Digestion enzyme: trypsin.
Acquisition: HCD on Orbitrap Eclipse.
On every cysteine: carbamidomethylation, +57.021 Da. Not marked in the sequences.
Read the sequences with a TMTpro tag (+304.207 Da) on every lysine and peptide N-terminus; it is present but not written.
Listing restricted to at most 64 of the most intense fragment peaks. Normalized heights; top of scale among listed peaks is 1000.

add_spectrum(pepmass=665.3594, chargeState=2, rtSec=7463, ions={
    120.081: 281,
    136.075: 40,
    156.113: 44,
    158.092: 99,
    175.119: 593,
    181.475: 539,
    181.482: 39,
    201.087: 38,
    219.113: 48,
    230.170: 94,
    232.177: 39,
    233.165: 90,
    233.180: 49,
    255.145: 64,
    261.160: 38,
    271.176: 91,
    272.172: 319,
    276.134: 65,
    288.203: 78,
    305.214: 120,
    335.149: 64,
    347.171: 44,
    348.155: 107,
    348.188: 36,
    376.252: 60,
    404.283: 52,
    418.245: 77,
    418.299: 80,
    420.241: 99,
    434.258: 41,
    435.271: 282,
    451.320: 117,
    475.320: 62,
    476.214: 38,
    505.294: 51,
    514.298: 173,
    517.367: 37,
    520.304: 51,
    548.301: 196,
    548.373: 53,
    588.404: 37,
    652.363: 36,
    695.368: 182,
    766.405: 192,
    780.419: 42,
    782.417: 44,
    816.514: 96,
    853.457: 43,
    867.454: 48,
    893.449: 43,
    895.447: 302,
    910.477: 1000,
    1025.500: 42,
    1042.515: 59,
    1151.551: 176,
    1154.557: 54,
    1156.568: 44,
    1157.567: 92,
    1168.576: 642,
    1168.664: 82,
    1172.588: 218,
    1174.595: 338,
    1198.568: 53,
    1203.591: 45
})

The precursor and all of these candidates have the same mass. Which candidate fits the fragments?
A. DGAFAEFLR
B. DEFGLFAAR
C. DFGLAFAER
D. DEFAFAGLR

Pick A, DGAFAEFLR.

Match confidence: confident
Fragment ions:
120.081	F immonium
158.092	y1-NH3
175.119	y1
201.087	int AE
219.113	int AF
233.165	int FL-CO
261.160	int FL
271.176	y2-NH3
276.134	int GAF
288.203	y2
305.214	cleaved tag
347.171	int GAFA
348.155	int FAE
418.245	y3-NH3
420.241	b1
435.271	y3
520.304	a3
548.301	b3
695.368	b4
766.405	b5
782.417	y6
853.457	y7
867.454	a6
893.449	y8-NH3
895.447	b6
910.477	y8
1042.515	b7